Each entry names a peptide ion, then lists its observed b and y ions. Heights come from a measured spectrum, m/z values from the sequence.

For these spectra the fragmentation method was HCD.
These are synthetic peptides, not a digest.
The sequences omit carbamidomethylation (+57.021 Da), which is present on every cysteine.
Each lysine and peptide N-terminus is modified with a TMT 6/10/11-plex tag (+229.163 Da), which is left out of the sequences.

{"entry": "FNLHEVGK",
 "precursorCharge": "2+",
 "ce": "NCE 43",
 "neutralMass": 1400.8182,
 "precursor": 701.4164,
 "peakList": {"376.276": [25.0, "y1"], "377.239": [43.0, "b1"], "399.737": [3.0, "y5++"], "433.297": [56.0, "y2"], "491.282": [100.0, "b2"], "532.366": [56.0, "y3"], "604.366": [47.0, "b3"], "661.408": [38.0, "y4"], "741.424": [27.0, "b4"], "798.467": [31.0, "y5"], "870.467": [32.0, "b5"], "911.551": [6.0, "y6"], "969.536": [5.0, "b6"], "1025.594": [4.0, "y7"]}}

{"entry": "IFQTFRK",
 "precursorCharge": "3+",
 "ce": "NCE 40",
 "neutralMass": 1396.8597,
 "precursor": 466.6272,
 "peakList": {"266.692": [5.0, "y2++"], "340.226": [7.0, "y3++"], "343.254": [100.0, "b1"], "376.276": [95.0, "y1"], "390.750": [5.0, "y4++"], "454.779": [5.0, "y5++"], "490.323": [80.0, "b2"], "511.803": [8.0, "b6++"], "528.314": [33.0, "y6++"], "532.377": [2.0, "y2"], "618.381": [49.0, "b3"], "679.445": [2.0, "y3"], "719.429": [26.0, "b4"], "780.493": [4.0, "y4"], "866.497": [9.0, "b5"], "908.552": [4.0, "y5"], "1022.598": [2.0, "b6"], "1055.620": [8.0, "y6"]}}

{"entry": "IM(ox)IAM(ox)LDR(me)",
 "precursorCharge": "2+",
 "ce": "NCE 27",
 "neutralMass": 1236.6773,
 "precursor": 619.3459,
 "peakList": {"189.135": [100.0, "y1"], "304.162": [2.0, "y2"], "343.254": [28.0, "b1"], "417.246": [2.0, "y3"], "490.290": [6.0, "b2"], "564.281": [1.0, "y4"], "603.374": [6.0, "b3"], "635.318": [2.0, "y5"], "674.411": [6.0, "b4"], "748.402": [2.0, "y6"], "821.446": [3.0, "b5"], "895.438": [4.0, "y7"], "934.530": [2.0, "b6"], "1049.557": [16.0, "b7"]}}

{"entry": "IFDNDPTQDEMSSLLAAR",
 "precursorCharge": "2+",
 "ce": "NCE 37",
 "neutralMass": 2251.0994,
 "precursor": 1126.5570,
 "peakList": {"175.119": [23.0, "y1"], "246.156": [5.0, "y2"], "317.193": [7.0, "y3"], "343.254": [50.0, "b1"], "430.277": [8.0, "y4"], "490.323": [14.0, "b2"], "543.361": [4.0, "y5"], "605.350": [59.0, "b3"], "630.393": [5.0, "y6"], "717.425": [6.0, "y7"], "719.393": [14.0, "b4"], "834.419": [100.0, "b5"], "848.466": [13.0, "y8"], "977.508": [34.0, "y9"], "1032.520": [6.0, "b7"], "1092.535": [6.0, "y10"], "1160.578": [4.0, "b8"], "1220.594": [2.0, "y11"], "1275.605": [5.0, "b9"], "1321.642": [2.0, "y12"], "1404.648": [3.0, "b10"], "1418.694": [62.0, "y13"], "1533.721": [2.0, "y14"], "1647.764": [5.0, "y15"]}}

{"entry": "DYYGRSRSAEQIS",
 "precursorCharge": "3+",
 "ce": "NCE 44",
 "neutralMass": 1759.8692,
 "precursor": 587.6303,
 "peakList": {"106.050": [24.0, "y1"], "219.134": [11.0, "y2"], "345.197": [100.0, "b1"], "442.727": [8.0, "b5++"], "508.260": [46.0, "b2"], "517.273": [4.0, "y9++"], "634.304": [12.0, "y6"], "643.328": [16.0, "b9++"], "671.324": [19.0, "b3"], "707.849": [52.0, "b10++"], "708.847": [36.0, "y12++"], "728.345": [19.0, "b4"], "771.879": [6.0, "b11++"]}}

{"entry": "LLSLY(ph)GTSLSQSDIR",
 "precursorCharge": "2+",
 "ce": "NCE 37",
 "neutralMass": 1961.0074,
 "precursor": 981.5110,
 "peakList": {"175.119": [23.0, "y1"], "288.203": [100.0, "y2"], "343.254": [49.0, "b1"], "403.230": [2.0, "y3"], "456.338": [30.0, "b2"], "490.262": [4.0, "y4"], "543.370": [20.0, "b3"], "618.321": [3.0, "y5"], "656.454": [11.0, "b4"], "705.353": [5.0, "y6"], "818.437": [3.0, "y7"], "899.484": [5.0, "b5"], "905.469": [3.0, "y8"], "956.506": [2.0, "b6"], "1006.516": [2.0, "y9"], "1057.553": [2.0, "b7"], "1063.538": [6.0, "y10"], "1306.568": [3.0, "y11"], "1419.652": [3.0, "y12"], "1506.684": [6.0, "y13"], "1619.768": [4.0, "y14"], "1674.819": [3.0, "b13"], "1787.903": [2.0, "b14"]}}